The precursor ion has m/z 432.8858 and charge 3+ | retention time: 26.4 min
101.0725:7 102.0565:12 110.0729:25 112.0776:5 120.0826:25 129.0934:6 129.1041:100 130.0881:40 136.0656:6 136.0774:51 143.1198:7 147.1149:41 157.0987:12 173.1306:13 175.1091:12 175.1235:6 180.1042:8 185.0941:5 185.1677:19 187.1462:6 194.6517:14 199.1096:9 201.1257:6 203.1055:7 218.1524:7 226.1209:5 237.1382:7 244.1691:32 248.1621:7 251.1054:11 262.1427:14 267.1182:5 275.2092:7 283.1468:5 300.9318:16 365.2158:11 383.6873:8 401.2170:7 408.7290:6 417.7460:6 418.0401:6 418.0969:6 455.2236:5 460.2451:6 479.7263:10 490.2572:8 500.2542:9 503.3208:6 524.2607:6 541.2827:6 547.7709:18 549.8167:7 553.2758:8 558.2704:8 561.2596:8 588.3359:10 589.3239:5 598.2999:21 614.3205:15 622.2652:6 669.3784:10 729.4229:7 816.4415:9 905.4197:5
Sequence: TTDYFKEQHK
Certainty: very high, 99%
PTMs: none; Chemical formula: C58H85N15O19; Monoisotopic mass: 1295.6146 Da; Intensity explained: 53%; Measured neutral mass: 1295.636 Da
Identified fragments:
  101.07 imm(Q)
  102.06 imm(E)
  110.07 imm(H)
  120.08 imm(F)
  129.10 y1-H2O
  130.09 y1-NH3
  136.08 imm(Y)
  147.11 y1
  175.11 a2
  185.09 b2-H2O
  203.11 b2
  262.14 y4-H2O(2+)
  408.73 y6(2+)
  490.26 y7(2+)
  524.26 y4-NH3
  541.28 y4
  547.77 y8(2+)
  598.30 y9(2+)
  669.38 y5
  816.44 y6

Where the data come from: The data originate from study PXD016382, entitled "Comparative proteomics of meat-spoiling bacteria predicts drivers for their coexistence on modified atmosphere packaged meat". Conditions of this sample: material: bacterial cells; medium: meat simulation medium; time: exponential growth phase. The peptides result from digestion with trypsin. MS2 spectra: HCD, acquired on Q Exactive HF-X.